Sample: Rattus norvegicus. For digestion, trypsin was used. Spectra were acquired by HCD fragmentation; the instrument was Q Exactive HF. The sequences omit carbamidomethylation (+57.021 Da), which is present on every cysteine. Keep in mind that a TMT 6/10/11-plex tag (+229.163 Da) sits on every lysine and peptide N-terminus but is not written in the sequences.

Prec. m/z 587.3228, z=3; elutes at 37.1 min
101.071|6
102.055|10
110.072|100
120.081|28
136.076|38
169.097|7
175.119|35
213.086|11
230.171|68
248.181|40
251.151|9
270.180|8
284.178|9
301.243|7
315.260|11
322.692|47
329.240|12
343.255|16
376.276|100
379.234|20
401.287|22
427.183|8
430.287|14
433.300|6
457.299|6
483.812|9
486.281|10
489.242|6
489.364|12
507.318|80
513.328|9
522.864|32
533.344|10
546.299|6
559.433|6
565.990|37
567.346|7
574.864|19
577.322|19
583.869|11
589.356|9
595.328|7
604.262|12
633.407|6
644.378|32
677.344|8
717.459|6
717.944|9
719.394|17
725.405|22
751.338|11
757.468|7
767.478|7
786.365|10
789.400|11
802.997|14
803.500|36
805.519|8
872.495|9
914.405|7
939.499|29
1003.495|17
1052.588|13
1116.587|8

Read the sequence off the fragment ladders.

The neutral mass of the precursor (m/z 587.3228, 3+) is 1758.947 Da.

y ladder, starting at 19.018 for water plus a proton, read from the C-terminus:
y1 376.276: +357.258 = K(+229.16)
y2 507.318: +131.042 = M
y3 644.378: +137.060 = H
y4 757.468: +113.090 = L/I
y5 872.495: +115.027 = D
The whole peptide (MH+) lies 887.46 above the last y ion, matching a gap (residues unknown)

Beginning at a proton (1.007), read the b ions from the N-terminus:
b1 343.255: +342.248 = L/I with the terminal +229.16
b2 430.287: +87.032 = S
b3 577.322: +147.035 = M(+15.99)
b5 789.400: +212.078 = a gap that could be D + P
b7 1003.495: +214.095 = a gap that could be D + V
b8 1116.587: +113.092 = L/I
How far from the last b ion to MH+ minus water? 625.36 = a gap (residues unknown)

Given the precursor mass, the b ion at 789.400 and the y ion at 872.495 break bonds that are 99.07 apart: V

These singly charged ions give only part of the sequence: LSM[Oxidation]{212.078}VDLHMK. Read L as L or I.

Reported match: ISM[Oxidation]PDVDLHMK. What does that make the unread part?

PD weighs 212.080, for the gap of 212.078.
The peptide's calculated mass is 1758.941 Da.

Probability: 99%
Fragment annotation:
* 376.276 = y1+
* 507.318 = y2+
* 644.378 = y3+
* 322.692 = y3++
* 757.468 = y4+
* 379.234 = y4++
* 872.495 = y5+
* 486.281 = y6++
* 343.255 = b1+
* 430.287 = b2+
* 577.322 = b3+
* 789.400 = b5+
* 1003.495 = b7+
* 1116.587 = b8+
* 513.328 = b3-CH4SO+
* 725.405 = b5-CH4SO+
* 939.499 = b7-CH4SO+
* 1052.588 = b8-CH4SO+
* 315.260 = a1+
* 565.990 = precursor-CH4SO+++
* 213.086 = int. PD
* 251.151 = int. LH
* 427.183 = int. PDVD
* 110.072 = immonium H
* 230.171 = tag ion